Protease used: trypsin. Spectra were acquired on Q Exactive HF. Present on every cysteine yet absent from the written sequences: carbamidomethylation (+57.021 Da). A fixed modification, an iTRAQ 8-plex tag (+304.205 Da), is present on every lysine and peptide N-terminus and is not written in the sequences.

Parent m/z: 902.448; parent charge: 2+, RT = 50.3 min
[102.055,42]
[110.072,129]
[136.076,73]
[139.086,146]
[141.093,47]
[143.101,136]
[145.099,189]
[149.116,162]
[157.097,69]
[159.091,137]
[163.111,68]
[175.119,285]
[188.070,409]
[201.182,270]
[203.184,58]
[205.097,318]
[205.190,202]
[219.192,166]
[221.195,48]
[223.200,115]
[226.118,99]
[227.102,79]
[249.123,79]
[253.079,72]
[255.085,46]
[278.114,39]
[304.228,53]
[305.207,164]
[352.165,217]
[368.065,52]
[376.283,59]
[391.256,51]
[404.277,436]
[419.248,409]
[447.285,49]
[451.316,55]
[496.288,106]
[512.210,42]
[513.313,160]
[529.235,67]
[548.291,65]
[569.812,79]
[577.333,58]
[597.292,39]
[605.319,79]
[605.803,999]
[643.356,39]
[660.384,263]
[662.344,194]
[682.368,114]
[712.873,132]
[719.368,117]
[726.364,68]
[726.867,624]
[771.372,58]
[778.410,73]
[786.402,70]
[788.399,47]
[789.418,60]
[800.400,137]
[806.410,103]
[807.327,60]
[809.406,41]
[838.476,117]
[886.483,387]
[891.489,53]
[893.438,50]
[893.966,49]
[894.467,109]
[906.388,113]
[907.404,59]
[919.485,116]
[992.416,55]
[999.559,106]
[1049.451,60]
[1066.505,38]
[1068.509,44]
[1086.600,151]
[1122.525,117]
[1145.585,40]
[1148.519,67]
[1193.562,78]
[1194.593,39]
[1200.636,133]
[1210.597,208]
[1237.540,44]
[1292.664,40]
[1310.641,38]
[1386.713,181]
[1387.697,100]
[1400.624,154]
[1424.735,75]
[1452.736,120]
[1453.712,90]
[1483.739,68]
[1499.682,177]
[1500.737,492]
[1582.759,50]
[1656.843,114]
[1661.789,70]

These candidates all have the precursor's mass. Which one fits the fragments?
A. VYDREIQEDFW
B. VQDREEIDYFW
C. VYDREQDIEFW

Candidate C: VYDREQDIEFW. Series b and y, matched ions: 11 for A, 7 for B and 15 for C.

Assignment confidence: 0.99
What each peak is: [(205.097, "y1"), (352.165, "y2"), (1122.525, "y8"), (1237.540, "y9"), (1400.624, "y10"), (404.277, "b1"), (682.368, "b3"), (838.476, "b4"), (548.291, "b6²⁺"), (1210.597, "b7"), (605.803, "b7²⁺"), (662.344, "b8²⁺"), (1452.736, "b9"), (726.867, "b9²⁺"), (800.400, "b10²⁺"), (1193.562, "b7-NH3"), (597.292, "b7-NH3²⁺"), (1582.759, "b10-NH3"), (376.283, "a1"), (1424.735, "a9"), (893.438, "precursor-H2O²⁺"), (529.235, "int. DREQ"), (102.055, "immonium E"), (136.076, "immonium Y"), (159.091, "immonium W")]